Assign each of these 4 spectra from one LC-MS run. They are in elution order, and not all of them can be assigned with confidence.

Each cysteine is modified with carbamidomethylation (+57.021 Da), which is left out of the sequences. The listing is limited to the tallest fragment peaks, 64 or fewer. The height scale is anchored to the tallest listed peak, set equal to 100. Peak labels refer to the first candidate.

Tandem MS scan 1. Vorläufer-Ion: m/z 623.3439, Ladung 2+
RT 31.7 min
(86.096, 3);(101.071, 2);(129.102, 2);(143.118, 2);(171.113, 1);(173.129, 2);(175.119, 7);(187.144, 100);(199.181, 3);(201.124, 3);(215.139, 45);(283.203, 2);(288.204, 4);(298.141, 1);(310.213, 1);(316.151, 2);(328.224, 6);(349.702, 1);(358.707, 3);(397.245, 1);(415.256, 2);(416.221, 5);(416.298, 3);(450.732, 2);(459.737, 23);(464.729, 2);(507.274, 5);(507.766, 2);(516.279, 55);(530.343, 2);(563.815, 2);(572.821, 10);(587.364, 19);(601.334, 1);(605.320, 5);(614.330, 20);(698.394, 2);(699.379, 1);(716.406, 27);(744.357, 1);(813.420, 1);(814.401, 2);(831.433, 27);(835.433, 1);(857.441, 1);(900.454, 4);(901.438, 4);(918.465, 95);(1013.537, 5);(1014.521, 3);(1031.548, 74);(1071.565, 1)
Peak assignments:
y_1	175.119
y_2	288.204
y_3	416.298
y_4	530.343
y_5	587.364
y_6	716.406
y_6 2+	358.707
y_7	831.433
y_7 2+	416.221
y_8	918.465
y_8 2+	459.737
y_9	1031.548
y_9 2+	516.279
y_10 2+	572.821
b_2	215.139
b_3	328.224
b_4	415.256
b_10	1071.565
y_6-H2O	698.394
y_6-NH3	699.379
y_6-H2O 2+	349.702
y_7-H2O	813.420
y_7-NH3	814.401
y_8-H2O	900.454
y_8-NH3	901.438
y_8-H2O 2+	450.732
y_9-H2O	1013.537
y_9-NH3	1014.521
y_9-H2O 2+	507.274
y_9-NH3 2+	507.766
y_10-H2O 2+	563.815
b_3-H2O	310.213
b_4-H2O	397.245
a_2	187.144
internal LS-CO	173.129
internal LS	201.124
internal LSD-H2O	298.141
internal LSD	316.151
immonium L/I	86.096
Rank 1: TLLSDEGNKIR
Match probability: 99%
Mods: none; From protein: Peroxiredoxin Q, chloroplastic (KIW84_040684, A0A9D5AKE0); Observed mass: 1244.673 Da

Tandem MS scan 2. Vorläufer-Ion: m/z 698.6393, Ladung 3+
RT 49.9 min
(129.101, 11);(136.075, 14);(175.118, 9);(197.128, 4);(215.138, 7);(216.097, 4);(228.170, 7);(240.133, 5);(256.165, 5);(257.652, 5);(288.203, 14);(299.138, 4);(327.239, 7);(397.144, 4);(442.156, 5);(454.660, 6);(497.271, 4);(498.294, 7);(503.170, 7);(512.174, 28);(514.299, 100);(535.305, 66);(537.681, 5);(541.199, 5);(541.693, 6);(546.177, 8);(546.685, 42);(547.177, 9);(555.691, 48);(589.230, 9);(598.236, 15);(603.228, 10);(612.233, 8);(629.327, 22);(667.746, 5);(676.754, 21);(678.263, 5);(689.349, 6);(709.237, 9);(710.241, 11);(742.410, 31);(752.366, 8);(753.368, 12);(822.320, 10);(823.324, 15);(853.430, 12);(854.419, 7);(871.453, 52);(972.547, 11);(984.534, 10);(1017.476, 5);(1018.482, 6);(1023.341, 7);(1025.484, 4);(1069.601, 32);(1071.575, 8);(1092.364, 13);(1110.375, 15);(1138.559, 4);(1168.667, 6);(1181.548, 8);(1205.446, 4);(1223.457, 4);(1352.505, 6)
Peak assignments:
y_1	175.118
y_2	288.203
y_4	514.299
y_4 2+	257.652
y_5	629.327
y_6	742.410
y_7	871.453
y_8	984.534
y_9	1071.575
b_5	541.199
b_6	678.263
b_7 2+	397.144
b_8 2+	454.660
b_9	1023.341
b_9 2+	512.174
b_10	1110.375
b_10 2+	555.691
b_11	1223.457
b_11 2+	612.233
b_12	1352.505
b_12 2+	676.754
y_4-NH3	497.271
y_7-NH3	854.419
b_9-H2O 2+	503.170
b_10-H2O	1092.364
b_10-H2O 2+	546.685
b_10-NH3 2+	547.177
b_11-H2O	1205.446
b_11-H2O 2+	603.228
b_12-H2O 2+	667.746
Rank 1: SSNHN[Deamidated]HDDDSIEIDPELR
Match probability: 60%
Other candidates: SSN[Deamidated]HNHDDDSIEIDPELR, probability 35%
The site of the modification is ambiguous.
From protein: Uncharacterized protein (KIW84_076220, A0A9D4VXI3); Observed mass: 2092.896 Da

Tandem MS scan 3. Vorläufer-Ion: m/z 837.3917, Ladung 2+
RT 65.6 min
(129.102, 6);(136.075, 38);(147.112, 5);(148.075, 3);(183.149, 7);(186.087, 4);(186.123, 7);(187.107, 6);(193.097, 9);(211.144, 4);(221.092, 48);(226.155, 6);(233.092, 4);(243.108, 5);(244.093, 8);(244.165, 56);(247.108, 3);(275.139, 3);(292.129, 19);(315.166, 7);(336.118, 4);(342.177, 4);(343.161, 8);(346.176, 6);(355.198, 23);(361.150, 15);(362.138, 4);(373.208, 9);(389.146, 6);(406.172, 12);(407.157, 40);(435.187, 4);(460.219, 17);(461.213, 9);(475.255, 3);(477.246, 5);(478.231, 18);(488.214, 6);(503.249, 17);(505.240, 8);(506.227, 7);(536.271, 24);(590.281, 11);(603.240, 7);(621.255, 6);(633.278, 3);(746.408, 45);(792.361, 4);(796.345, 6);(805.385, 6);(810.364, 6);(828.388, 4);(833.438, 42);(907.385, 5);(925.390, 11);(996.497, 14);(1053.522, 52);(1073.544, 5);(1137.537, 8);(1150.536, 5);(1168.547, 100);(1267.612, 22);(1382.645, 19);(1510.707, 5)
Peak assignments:
y_1	147.112
y_2	244.165
y_3	373.208
y_4	536.271
y_6	746.408
y_7	833.438
y_8	996.497
y_9	1053.522
y_10	1168.547
y_11	1267.612
y_12	1382.645
y_14	1510.707
b_2	221.092
b_3	292.129
b_4	407.157
b_5	506.227
b_6	621.255
y_1-H2O	129.102
y_2-H2O	226.155
y_3-H2O	355.198
y_10-H2O	1150.536
b_4-H2O	389.146
b_5-H2O	488.214
b_6-H2O	603.240
a_2	193.097
a_5	478.231
p-H2O 2+	828.388
internal PI-CO	183.149
internal PI	211.144
internal GAN[Deamidated]	244.093
internal DGY	336.118
internal GAN[Deamidated]V	343.161
internal VDGY	435.187
internal PIYE	503.249
immonium Y	136.075
Rank 1: YGAN[Deamidated]VDGYSPIYEPK
Match probability: 99%
Mods: deamidation on N4; From protein: Photosystem II 10 kDa polypeptide, chloroplastic (KIW84_010153, A0A9D5BDU1); Observed mass: 1672.769 Da

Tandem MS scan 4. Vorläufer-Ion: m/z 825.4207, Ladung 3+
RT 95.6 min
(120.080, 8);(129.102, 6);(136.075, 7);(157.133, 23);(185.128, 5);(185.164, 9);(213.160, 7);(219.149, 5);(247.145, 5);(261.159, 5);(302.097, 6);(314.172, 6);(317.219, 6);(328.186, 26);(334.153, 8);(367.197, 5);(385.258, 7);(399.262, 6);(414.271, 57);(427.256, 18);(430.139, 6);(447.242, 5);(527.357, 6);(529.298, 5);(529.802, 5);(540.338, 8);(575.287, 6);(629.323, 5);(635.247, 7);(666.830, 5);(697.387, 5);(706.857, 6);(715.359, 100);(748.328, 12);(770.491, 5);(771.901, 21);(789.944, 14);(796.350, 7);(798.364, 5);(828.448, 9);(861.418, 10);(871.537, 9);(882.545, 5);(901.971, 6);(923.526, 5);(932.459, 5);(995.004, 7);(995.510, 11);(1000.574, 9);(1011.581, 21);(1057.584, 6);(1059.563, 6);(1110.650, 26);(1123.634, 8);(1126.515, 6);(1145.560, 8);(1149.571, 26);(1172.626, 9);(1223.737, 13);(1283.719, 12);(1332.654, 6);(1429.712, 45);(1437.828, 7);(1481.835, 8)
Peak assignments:
y_3	385.258
y_7	770.491
y_8	871.537
y_9	1000.574
y_11	1172.626
y_12	1332.654
y_12 2+	666.830
y_13	1429.712
y_13 2+	715.359
y_14 2+	771.901
y_15 2+	828.448
y_16 2+	901.971
y_17 2+	995.004
y_20 2+	1145.560
b_2	185.128
b_8	932.459
y_13-NH3 2+	706.857
a_2	157.133
internal N[Deamidated]GE	302.097
internal PCGD	430.139
internal WFL	447.242
immonium F	120.080
y_17 2+ isotope	995.510
Rank 1: AIN[Deamidated]GEWFLLPCGDETGLSKPIR
Match probability: 90%
Mods: deamidation on N3; From protein: Zeaxanthin epoxidase, chloroplastic (KIW84_042651, A0A9D4XFT2); Observed mass: 2473.240 Da

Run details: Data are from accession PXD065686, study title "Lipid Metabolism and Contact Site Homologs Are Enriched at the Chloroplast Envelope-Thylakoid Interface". The sample material stems from Lathyrus oleraceus. For digestion, trypsin was used. Recorded on Orbitrap Eclipse.